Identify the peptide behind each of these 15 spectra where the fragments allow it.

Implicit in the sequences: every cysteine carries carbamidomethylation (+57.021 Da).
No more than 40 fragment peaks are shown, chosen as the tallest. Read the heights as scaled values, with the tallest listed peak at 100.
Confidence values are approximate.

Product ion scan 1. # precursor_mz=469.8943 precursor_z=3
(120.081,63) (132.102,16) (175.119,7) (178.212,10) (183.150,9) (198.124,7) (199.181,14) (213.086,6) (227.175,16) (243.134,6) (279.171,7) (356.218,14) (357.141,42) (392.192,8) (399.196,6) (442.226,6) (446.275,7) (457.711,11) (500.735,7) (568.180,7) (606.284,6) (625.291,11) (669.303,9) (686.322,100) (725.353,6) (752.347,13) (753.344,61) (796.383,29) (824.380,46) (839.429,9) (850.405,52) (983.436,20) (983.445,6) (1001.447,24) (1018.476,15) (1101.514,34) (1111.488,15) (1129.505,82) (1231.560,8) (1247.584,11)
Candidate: RREEDPMSQFL - 99%
Modified residues: none; Cleavages seen: 6 of 10
Marked peaks: immonium F = 120.081 | y_1 = 132.102 | int(DP) = 213.086 | y_2 = 279.171 | b_6^2 = 392.192 | b_7^2 = 457.711 | b_5 = 686.322 | b_8-H2O = 983.436 | b_8 = 1001.447 | a_9 = 1101.514 | b_9-H2O = 1111.488 | b_9 = 1129.505

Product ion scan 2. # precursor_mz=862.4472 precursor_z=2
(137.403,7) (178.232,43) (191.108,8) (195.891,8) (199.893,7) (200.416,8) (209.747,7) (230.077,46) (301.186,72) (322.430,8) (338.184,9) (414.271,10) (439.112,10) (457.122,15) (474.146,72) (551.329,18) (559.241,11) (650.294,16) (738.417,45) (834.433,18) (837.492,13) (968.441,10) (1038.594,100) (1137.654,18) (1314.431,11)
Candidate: DNEDLVSTVTVHLPGK - 90%
Modified residues: none; Cleavages seen: 7 of 15; Protein: Uncharacterized protein LOC113505025 (LOC113505025, A0A7E5WRU3)
Marked peaks: b_2 = 230.077 | y_3 = 301.186 | int(TVH) = 338.184 | y_4 = 414.271 | b_4-NH3 = 457.122 | b_4 = 474.146 | y_5 = 551.329 | y_10 = 1038.594 | y_11 = 1137.654

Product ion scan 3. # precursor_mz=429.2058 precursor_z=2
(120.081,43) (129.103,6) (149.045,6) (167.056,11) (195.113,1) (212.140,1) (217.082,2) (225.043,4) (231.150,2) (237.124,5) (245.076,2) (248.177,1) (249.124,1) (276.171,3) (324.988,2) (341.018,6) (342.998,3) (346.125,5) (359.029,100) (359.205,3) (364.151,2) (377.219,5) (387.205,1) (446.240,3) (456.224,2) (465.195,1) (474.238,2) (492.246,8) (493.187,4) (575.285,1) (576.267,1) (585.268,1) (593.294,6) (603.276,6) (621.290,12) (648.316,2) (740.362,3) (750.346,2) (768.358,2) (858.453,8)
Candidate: KFTDEFA - 98%
Modified residues: none; Cleavages seen: 5 of 6; Protein: alanine transaminase (LOC113498369, A0A7E5W0R8)
Marked peaks: immonium F = 120.081 | y_2 = 237.124 | a_2 = 248.177 | b_2 = 276.171 | int(TDE) = 346.125 | b_3-H2O = 359.205 | int(FTD) = 364.151 | b_3 = 377.219 | b_4-H2O = 474.238 | b_4 = 492.246 | a_5 = 593.294 | b_5-H2O = 603.276 | b_5 = 621.290 | a_6 = 740.362 | b_6-H2O = 750.346 | b_6 = 768.358

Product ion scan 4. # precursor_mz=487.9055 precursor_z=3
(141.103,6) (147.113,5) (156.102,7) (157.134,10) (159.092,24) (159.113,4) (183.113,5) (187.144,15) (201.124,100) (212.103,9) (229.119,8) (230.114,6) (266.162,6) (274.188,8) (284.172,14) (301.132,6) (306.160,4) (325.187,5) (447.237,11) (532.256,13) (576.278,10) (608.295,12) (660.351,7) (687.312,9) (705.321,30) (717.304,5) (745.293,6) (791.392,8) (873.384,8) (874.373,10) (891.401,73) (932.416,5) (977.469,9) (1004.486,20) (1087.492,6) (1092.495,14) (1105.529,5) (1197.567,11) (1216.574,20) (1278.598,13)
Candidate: DIQTIWEEYHK - 99%
Modified residues: none; Cleavages seen: 9 of 10; Protein: ATP synthase mitochondrial F1 complex assembly factor 1 (LOC113493148, A0A7E5VET1)
Marked peaks: y_1 = 147.113 | immonium W = 159.092 | a_2 = 201.124 | int(QT-H2O) = 212.103 | b_2 = 229.119 | int(QT) = 230.114 | y_2-H2O = 266.162 | y_2 = 284.172 | int(YH) = 301.132 | y_3 = 447.237 | y_4 = 576.278 | y_9-H2O^2 = 608.295 | y_5-H2O = 687.312 | y_5 = 705.321 | y_6-H2O = 873.384 | y_6-NH3 = 874.373 | y_6 = 891.401 | y_7 = 1004.486 | y_8 = 1105.529 | y_9-NH3 = 1216.574

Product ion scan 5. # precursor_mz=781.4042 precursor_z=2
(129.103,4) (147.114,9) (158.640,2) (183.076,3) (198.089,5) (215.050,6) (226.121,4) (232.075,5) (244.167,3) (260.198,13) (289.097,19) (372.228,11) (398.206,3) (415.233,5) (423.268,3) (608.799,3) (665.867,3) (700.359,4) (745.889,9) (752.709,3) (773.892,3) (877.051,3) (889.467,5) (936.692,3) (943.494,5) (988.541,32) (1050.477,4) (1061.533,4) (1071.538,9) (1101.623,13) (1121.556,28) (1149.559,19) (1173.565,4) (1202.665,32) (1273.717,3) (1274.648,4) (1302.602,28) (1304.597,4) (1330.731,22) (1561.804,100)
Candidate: ACGATIVNRTEELK - 99%
Modified residues: only the fixed ones; Cleavages seen: 11 of 13
Marked peaks: y_1-H2O = 129.103 | y_1 = 147.114 | b_2 = 232.075 | y_2 = 260.198 | b_3 = 289.097 | y_12^2 = 665.867 | y_13^2 = 745.889 | y_7 = 889.467 | b_9 = 943.494 | y_8 = 988.541 | y_9 = 1101.623 | b_11 = 1173.565 | y_10 = 1202.665 | y_11 = 1273.717 | b_12 = 1302.602 | y_12 = 1330.731 | prec = 1561.804

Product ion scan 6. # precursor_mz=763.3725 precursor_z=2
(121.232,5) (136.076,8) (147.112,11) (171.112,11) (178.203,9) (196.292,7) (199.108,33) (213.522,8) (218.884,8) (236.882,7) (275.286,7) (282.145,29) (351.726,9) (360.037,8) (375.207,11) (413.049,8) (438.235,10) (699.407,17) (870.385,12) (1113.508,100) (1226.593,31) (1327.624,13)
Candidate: TPTLGSVETSDYQK - 90%
Modified residues: none; Cleavages seen: 6 of 13; Protein: Ubiquitin-conjugating enzyme E2 J2 (LOC113503304, A0A7E5WJJ2)
Marked peaks: immonium Y = 136.076 | y_1 = 147.112 | a_2 = 171.112 | b_2 = 199.108 | b_3-H2O = 282.145 | y_3 = 438.235 | y_7 = 870.385 | y_10 = 1113.508 | y_11 = 1226.593 | y_12 = 1327.624

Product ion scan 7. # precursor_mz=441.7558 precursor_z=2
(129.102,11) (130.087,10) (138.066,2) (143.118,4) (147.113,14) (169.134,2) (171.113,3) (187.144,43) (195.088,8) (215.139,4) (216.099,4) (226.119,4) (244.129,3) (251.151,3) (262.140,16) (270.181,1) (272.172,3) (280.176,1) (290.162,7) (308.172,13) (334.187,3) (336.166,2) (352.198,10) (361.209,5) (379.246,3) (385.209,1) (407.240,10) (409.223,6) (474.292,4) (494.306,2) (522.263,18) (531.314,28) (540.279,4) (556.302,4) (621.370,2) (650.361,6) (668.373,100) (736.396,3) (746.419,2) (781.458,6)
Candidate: TLHGLVDK - 99%
Modified residues: none; Cleavages seen: 7 of 7
Marked peaks: y_1-H2O = 129.102 | y_1-NH3 = 130.087 | int(GL-CO) = 143.118 | y_1 = 147.113 | int(GL) = 171.113 | a_2 = 187.144 | int(HG) = 195.088 | b_2 = 215.139 | y_2-H2O = 244.129 | int(LH) = 251.151 | y_2 = 262.140 | int(GLV) = 270.181 | int(LHG) = 308.172 | b_3-H2O = 334.187 | b_3 = 352.198 | y_3 = 361.209 | int(GLVD) = 385.209 | int(HGLV) = 407.240 | b_4 = 409.223 | y_4 = 474.292 | y_5 = 531.314 | b_6 = 621.370 | y_6-H2O = 650.361 | y_6 = 668.373 | b_7 = 736.396 | y_7 = 781.458

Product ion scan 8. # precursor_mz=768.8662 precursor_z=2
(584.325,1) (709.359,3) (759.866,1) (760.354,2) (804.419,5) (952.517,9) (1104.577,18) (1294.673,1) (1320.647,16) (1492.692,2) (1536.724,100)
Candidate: TDTDGSRPSSALSSR - 60% or something unlisted - 40%
Marked peaks: prec-H2O^2 = 759.866 | prec-NH3^2 = 760.354 | y_8 = 804.419 | y_11 = 1104.577 | y_13 = 1320.647 | prec = 1536.724

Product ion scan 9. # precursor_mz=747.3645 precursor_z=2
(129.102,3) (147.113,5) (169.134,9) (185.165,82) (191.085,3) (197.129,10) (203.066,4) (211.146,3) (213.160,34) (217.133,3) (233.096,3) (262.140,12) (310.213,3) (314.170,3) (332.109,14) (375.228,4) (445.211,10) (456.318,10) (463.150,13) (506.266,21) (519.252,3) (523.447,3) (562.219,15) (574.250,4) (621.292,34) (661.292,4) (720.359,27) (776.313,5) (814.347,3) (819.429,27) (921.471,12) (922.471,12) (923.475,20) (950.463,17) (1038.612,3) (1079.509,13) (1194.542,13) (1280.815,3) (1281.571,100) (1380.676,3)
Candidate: LVSDEMVVDMIDK - 99%
Modified residues: none; Cleavages seen: 11 of 12; Protein: Adenylate kinase (LOC113496813, A0A7E5VUG2)
Marked peaks: y_1-H2O = 129.102 | y_1 = 147.113 | a_2 = 185.165 | int(SD) = 203.066 | b_2 = 213.160 | y_2 = 262.140 | int(VVD) = 314.170 | int(SDE) = 332.109 | y_3 = 375.228 | int(MVVD) = 445.211 | int(SDEM) = 463.150 | y_4 = 506.266 | y_5 = 621.292 | y_6 = 720.359 | y_7 = 819.429 | y_8 = 950.463 | y_9 = 1079.509 | y_10 = 1194.542 | y_11 = 1281.571

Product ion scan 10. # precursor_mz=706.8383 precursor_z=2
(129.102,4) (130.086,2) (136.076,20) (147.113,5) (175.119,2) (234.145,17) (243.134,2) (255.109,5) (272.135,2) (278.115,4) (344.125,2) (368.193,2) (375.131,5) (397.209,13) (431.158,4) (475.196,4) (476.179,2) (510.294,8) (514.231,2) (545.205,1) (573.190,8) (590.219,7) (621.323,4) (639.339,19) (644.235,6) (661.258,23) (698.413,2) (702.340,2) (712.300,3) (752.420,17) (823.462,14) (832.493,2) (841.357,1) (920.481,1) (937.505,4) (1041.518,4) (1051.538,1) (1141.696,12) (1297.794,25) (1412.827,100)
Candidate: [Gln->pyro-Glu]-QSYNNAIELYSK - 99%
Modified residues: cyclisation to pyroglutamate on the N-terminus; Cleavages seen: 9 of 11; Protein: protein-serine/threonine phosphatase (LOC113504717, A0A7E5WQA3)
Marked peaks: y_1-H2O = 129.102 | y_1-NH3 = 130.086 | immonium Y = 136.076 | y_1 = 147.113 | y_2 = 234.145 | int(IE) = 243.134 | int(YN) = 278.115 | b_3-H2O = 344.125 | y_3 = 397.209 | b_4 = 476.179 | y_4 = 510.294 | b_5-NH3 = 573.190 | b_5 = 590.219 | y_5-H2O = 621.323 | y_5 = 639.339 | b_6-NH3 = 644.235 | b_6 = 661.258 | y_6 = 752.420 | y_7 = 823.462 | y_8-NH3 = 920.481 | y_8 = 937.505 | y_9 = 1051.538

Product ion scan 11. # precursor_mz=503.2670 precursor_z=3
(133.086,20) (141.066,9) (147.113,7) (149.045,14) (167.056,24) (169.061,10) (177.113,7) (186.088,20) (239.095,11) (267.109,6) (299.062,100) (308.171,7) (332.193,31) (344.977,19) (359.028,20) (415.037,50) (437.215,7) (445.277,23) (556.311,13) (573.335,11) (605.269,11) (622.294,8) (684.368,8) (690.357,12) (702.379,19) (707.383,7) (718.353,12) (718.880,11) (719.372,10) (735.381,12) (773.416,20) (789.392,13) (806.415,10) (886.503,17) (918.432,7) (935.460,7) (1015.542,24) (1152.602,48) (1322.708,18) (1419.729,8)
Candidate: ANAVHELAEQIGQK - 99%
Modified residues: none; Cleavages seen: 11 of 13
Marked peaks: y_1 = 147.113 | b_2-NH3 = 169.061 | b_2 = 186.088 | int(HE) = 267.109 | int(AVH) = 308.171 | y_3 = 332.193 | int(AVHE) = 437.215 | y_4 = 445.277 | y_5-NH3 = 556.311 | y_5 = 573.335 | b_6-NH3 = 605.269 | b_6 = 622.294 | y_6-H2O = 684.368 | y_6 = 702.379 | a_7 = 707.383 | b_7-NH3 = 718.353 | y_13^2 = 718.880 | b_7 = 735.381 | y_7 = 773.416 | b_8-NH3 = 789.392 | b_8 = 806.415 | y_8 = 886.503 | b_9-NH3 = 918.432 | b_9 = 935.460 | y_9 = 1015.542 | y_10 = 1152.602 | y_12 = 1322.708 | y_13-NH3 = 1419.729

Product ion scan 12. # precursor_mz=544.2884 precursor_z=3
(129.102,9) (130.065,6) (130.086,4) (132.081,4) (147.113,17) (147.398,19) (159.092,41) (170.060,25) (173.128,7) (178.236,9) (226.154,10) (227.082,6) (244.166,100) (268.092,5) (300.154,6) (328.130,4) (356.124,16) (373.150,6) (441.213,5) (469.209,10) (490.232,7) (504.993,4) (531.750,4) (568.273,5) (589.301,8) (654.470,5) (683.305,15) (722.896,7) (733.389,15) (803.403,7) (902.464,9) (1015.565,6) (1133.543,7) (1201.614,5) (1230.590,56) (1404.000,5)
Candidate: WGEIVDVVVM[Oxidation]KDPK - 90%
Modified residues: oxidation on M10; Cleavages seen: 5 of 13
Marked peaks: y_1-H2O = 129.102 | y_1-NH3 = 130.086 | y_1 = 147.113 | immonium W = 159.092 | y_2-H2O = 226.154 | y_2 = 244.166 | int(GEI) = 300.154 | b_3 = 373.150 | int(VM[Oxidation]KD) = 490.232 | y_13^2 = 722.896 | y_6 = 733.389

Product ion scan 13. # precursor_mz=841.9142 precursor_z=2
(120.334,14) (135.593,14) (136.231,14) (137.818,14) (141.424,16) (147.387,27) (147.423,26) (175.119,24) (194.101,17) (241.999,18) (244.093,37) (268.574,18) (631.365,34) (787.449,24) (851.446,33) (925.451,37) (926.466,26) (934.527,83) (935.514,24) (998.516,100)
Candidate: DQIDNVFGYPM[Oxidation]LVR - 90%
Modified residues: oxidation on M11; Cleavages seen: 5 of 13; Protein: Ribonuclease (LOC113497958, A0A7E5VZ87)
Marked peaks: y_1 = 175.119 | b_2 = 244.093 | y_5 = 631.365 | y_7-CH4SO = 787.449 | y_7 = 851.446 | y_8 = 998.516

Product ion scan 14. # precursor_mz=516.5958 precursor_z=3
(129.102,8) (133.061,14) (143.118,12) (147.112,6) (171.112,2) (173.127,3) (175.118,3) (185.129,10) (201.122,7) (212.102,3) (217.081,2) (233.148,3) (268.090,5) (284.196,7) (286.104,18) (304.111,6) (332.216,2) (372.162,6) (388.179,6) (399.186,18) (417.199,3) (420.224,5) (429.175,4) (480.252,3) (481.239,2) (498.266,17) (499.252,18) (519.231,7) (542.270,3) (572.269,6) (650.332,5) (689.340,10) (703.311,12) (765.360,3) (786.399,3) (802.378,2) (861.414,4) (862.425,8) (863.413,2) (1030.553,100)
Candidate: no reliable match

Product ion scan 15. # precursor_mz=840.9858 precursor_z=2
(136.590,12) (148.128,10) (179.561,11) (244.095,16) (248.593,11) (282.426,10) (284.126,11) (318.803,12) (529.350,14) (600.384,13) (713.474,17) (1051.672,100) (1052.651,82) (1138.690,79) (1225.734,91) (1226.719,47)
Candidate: VADGLSSPLQLAGLLAR - 90%
Modified residues: none; Cleavages seen: 6 of 16; Protein: Replication factor C subunit 2 (LOC113500325, A0A7E5W8B9)
Marked peaks: int(ADG) = 244.095 | y_5 = 529.350 | y_6 = 600.384 | y_7 = 713.474 | y_10 = 1051.672 | y_11 = 1138.690 | y_12 = 1225.734

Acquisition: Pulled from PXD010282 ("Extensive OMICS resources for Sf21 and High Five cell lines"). The study covers Spodoptera frugiperda and Trichoplusia ni. Proteins were subjected to digestion with trypsin. These are deconvoluted peaks, so an ion of higher charge, the precursor included, can appear at its 1+ m/z.